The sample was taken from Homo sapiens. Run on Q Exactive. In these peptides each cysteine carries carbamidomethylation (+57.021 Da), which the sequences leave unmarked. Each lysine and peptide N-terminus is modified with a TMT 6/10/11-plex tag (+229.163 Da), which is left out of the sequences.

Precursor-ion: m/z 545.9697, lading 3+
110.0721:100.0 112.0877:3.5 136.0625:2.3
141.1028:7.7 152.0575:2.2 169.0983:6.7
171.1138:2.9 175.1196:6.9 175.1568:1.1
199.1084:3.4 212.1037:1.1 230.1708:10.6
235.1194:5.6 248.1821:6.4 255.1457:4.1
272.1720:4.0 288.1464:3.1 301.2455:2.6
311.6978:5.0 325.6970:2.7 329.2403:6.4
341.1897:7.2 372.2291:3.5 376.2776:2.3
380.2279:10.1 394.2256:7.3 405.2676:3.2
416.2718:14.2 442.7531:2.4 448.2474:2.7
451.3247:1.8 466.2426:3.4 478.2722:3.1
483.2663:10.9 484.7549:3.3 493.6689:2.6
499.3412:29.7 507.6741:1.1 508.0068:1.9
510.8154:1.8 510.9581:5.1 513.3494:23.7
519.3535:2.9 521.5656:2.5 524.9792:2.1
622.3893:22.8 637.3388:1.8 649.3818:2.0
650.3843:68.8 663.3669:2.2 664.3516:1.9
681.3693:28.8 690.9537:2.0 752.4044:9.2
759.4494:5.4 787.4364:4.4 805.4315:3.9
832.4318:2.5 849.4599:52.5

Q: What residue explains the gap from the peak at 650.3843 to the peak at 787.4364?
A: They sit 137.0521 apart, and that matches histidine (H) (residue mass 137.0589).

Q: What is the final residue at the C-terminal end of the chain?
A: Arginine (R).

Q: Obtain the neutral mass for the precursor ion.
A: It comes to 1634.887 Da, via (m/z − 1.00728) × 3.

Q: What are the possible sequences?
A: VSPHHPAPTPNPR
How sure: very strong
Alternative assignments: none close

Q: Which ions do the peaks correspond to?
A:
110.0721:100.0[imm(H)] 112.0877:3.5[imm(R-NH3)] 136.0625:2.3[unassigned]
141.1028:7.7[int PA-CO] 152.0575:2.2[unassigned] 169.0983:6.7[int PA]
171.1138:2.9[int PT-CO] 175.1196:6.9[y1] 175.1568:1.1[unassigned]
199.1084:3.4[int PT] 212.1037:1.1[int PN] 230.1708:10.6[tag ion]
235.1194:5.6[int PH] 248.1821:6.4[unassigned] 255.1457:4.1[y2-NH3]
272.1720:4.0[y2] 288.1464:3.1[unassigned] 301.2455:2.6[a1]
311.6978:5.0[unassigned] 325.6970:2.7[b4^2+] 329.2403:6.4[b1]
341.1897:7.2[y6^2+] 372.2291:3.5[unassigned] 376.2776:2.3[unassigned]
380.2279:10.1[unassigned] 394.2256:7.3[b5^2+] 405.2676:3.2[unassigned]
416.2718:14.2[b2] 442.7531:2.4[b6^2+] 448.2474:2.7[unassigned]
451.3247:1.8[unassigned] 466.2426:3.4[y4-NH3] 478.2722:3.1[b7^2+]
483.2663:10.9[y4] 484.7549:3.3[y9-H2O^2+] 493.6689:2.6[unassigned]
499.3412:29.7[unassigned] 507.6741:1.1[unassigned] 508.0068:1.9[unassigned]
510.8154:1.8[unassigned] 510.9581:5.1[unassigned] 513.3494:23.7[unassigned]
519.3535:2.9[unassigned] 521.5656:2.5[unassigned] 524.9792:2.1[unassigned]
622.3893:22.8[a4] 637.3388:1.8[unassigned] 649.3818:2.0[unassigned]
650.3843:68.8[b4] 663.3669:2.2[y6-H2O] 664.3516:1.9[y6-NH3]
681.3693:28.8[y6] 690.9537:2.0[unassigned] 752.4044:9.2[y7]
759.4494:5.4[a5] 787.4364:4.4[b5] 805.4315:3.9[unassigned]
832.4318:2.5[y8-NH3] 849.4599:52.5[y8]

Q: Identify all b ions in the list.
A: b1, b2, b4, b5, b6 and b7.